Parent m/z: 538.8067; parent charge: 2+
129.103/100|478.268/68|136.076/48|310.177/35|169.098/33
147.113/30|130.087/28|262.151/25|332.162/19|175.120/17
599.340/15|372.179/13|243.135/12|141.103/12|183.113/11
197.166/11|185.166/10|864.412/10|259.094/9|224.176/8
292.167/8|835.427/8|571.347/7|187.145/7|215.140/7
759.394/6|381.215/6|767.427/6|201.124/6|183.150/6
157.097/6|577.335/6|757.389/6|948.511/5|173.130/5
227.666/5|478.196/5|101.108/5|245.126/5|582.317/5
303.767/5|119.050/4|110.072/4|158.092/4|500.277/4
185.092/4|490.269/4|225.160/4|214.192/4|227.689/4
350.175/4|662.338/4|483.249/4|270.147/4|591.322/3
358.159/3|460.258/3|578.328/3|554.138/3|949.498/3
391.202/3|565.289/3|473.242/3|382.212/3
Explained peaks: a1 = 101.108 | y1-H2O = 129.103 | y1-NH3 = 130.087 | immonium Y = 136.076 | y1 = 147.113 | a2 = 214.192 | b2-H2O = 224.176 | b2-NH3 = 225.160 | y2-H2O = 292.167 | y2 = 310.177 | internal PAY = 332.162 | internal EEV = 358.159 | internal LEE = 372.179 | y3 = 381.215 | y4-H2O = 460.258 | y4 = 478.268 | b4-NH3 = 483.249 | b4 = 500.277 | a5 = 571.347 | y5 = 577.335 | b5-NH3 = 582.317 | b5 = 599.340 | b7 = 767.427 | y7 = 835.427 | y8 = 948.511
Putative peptide: KLEEVPAYK (fairly high, 90%)
Modifications: none | Monoisotopic mass: 1075.5914 Da | Intensity explained: 61% | Source protein: GH11341p (Rpn5, Q9V3Z4) | Species: Drosophila melanogaster | Measured neutral mass: 1075.599 Da | Order not shown by the fragments: none

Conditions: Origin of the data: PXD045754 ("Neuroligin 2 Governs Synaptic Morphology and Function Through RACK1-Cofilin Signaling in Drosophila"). Source species: Drosophila melanogaster. Conditions of this sample: extract: affinity pull-down. Proteolysis: trypsin. The fragmentation method was HCD, and the measurements were made on Q Exactive.